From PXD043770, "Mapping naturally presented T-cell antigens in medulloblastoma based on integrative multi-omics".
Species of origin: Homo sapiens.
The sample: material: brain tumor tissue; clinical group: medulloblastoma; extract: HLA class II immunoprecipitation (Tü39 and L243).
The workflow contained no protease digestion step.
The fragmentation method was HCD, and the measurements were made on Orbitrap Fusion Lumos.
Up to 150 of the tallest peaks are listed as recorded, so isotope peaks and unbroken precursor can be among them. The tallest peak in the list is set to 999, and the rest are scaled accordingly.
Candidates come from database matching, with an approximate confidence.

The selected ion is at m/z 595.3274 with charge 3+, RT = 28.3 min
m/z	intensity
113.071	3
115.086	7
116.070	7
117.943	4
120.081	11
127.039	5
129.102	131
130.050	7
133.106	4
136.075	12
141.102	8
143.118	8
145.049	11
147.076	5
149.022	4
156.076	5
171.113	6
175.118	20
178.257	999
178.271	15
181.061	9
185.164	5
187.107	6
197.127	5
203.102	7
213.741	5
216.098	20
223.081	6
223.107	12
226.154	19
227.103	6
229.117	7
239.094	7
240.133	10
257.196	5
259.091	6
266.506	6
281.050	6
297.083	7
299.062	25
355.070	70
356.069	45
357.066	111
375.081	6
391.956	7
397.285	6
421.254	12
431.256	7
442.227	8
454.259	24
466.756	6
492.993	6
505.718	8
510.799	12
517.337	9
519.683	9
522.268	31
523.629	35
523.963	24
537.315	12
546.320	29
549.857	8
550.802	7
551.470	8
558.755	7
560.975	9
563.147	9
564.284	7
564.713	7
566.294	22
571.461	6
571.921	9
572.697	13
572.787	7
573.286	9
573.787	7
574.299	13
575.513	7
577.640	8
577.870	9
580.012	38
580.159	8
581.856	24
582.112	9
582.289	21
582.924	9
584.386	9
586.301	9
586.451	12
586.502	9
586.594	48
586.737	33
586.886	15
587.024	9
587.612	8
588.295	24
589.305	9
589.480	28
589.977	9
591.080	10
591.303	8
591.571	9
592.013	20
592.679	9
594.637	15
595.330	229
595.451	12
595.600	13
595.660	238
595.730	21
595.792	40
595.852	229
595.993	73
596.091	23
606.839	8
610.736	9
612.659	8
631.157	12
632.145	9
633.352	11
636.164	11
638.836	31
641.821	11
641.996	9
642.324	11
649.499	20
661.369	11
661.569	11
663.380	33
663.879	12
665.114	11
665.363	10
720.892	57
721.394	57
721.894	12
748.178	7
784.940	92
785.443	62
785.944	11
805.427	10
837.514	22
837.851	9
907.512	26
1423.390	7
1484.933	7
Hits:
  SQKDILEEKRAVPDR (0.90)
Molecular formula: C75H130N24O26
Share of listed intensity explained: 23%
Backbone bonds with an ion: 6 of 14
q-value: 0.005
Protein: HLA class II histocompatibility antigen, DP beta 1 chain (HLA-DPB1, P04440)
Position in protein: 90-104
Residues the ladder does not order: S1-Q2, L6-E8, K9-D14
Fragment ions: 175.118 y1, 421.254 y7 2+, 606.839 y10 2+, 663.380 y11 2+, 720.892 y12 2+, 784.940 y13 2+, 523.629 y13 3+, 216.098 b2, 805.427 b14 2+, 595.330 parent 3+, 523.963 y13 3+ isotope, 595.660 parent 3+ isotope, 663.879 y11 2+ isotope, 721.394 y12 2+ isotope, 721.894 y12 2+ 2nd isotope, 785.443 y13 2+ isotope, 785.944 y13 2+ 2nd isotope